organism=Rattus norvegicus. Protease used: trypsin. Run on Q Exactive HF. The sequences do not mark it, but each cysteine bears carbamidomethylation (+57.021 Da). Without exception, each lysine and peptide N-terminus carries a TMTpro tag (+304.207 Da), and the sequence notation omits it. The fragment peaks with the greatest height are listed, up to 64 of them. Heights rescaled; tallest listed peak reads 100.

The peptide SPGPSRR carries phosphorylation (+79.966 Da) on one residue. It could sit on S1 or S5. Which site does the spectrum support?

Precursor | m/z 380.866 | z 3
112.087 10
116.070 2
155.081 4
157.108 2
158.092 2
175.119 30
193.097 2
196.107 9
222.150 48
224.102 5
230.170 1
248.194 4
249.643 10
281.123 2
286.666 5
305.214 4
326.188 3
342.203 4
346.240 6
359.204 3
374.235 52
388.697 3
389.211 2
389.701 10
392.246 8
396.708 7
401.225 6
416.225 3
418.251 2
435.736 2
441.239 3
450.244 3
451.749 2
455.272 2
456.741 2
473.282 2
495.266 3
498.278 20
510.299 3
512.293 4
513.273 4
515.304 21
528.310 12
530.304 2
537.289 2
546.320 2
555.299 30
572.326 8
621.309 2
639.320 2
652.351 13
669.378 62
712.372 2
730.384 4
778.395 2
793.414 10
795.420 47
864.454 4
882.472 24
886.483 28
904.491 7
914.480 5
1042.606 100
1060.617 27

What is seen for y4 at 515.304, y5 at 572.326 and y6 at 669.378 fits S1 and does not fit S5. It sits on S1: S(ph)PGPSRR.

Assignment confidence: 99%
Identified fragments: 112.09 -> imm(R-NH3) | 157.11 -> y1-H2O | 158.09 -> y1-NH3 | 175.12 -> y1 | 249.64 -> y4-NH3++ | 286.67 -> y5++ | 305.21 -> cleaved tag | 326.19 -> y6-H2O++ | 401.23 -> y3-NH3 | 418.25 -> y3 | 495.27 -> int PGPSR | 498.28 -> y4-NH3 | 515.30 -> y4 | 528.31 -> b3-H3PO4 | 555.30 -> y5-NH3 | 572.33 -> y5 | 652.35 -> y6-NH3 | 669.38 -> y6